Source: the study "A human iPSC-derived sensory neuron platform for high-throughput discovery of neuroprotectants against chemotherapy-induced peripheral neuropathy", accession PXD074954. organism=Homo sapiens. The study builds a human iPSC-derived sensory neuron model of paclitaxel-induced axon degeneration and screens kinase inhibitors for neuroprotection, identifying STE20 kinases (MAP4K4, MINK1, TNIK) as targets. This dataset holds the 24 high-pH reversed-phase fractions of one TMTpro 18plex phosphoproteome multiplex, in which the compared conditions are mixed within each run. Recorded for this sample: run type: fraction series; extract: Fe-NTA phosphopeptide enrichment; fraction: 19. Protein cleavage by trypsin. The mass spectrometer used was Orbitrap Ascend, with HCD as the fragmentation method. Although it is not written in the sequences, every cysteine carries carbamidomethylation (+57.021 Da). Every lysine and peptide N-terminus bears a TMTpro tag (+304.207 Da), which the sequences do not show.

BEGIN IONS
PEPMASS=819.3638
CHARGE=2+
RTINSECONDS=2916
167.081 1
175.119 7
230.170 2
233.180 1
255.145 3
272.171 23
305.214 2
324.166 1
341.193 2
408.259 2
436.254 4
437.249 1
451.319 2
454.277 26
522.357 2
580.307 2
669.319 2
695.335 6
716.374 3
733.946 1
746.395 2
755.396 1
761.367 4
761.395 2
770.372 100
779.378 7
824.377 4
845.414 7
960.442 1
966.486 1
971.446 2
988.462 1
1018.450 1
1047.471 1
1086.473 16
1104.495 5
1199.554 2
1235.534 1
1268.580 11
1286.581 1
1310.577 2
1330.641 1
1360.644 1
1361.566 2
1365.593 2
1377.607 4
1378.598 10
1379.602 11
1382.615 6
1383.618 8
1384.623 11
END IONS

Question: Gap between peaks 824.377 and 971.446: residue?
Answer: Subtraction gives 147.069, which matches the residue mass of phenylalanine (F) (147.068).

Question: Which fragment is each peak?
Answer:
175.119: y1
255.145: y2-NH3
272.171: y2
305.214: intact tag
341.193: y3-H3PO4
408.259: a1
436.254: b1
454.277: y4-H3PO4
580.307: b3
695.335: b4
716.374: y6-H3PO4
770.372: precursor-H3PO4++
824.377: b5
845.414: y7-H3PO4
960.442: y8-H3PO4
971.446: b6
1047.471: y9-H3PO4
1086.473: b7
1104.495: y10-H3PO4
1199.554: b8
1268.580: b9-H3PO4

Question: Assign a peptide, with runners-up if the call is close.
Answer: MGSDEFDIS(+79.97)PR
Estimated confidence: 99%

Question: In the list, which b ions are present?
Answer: b1, b3, b4, b5, b6, b7 and b8.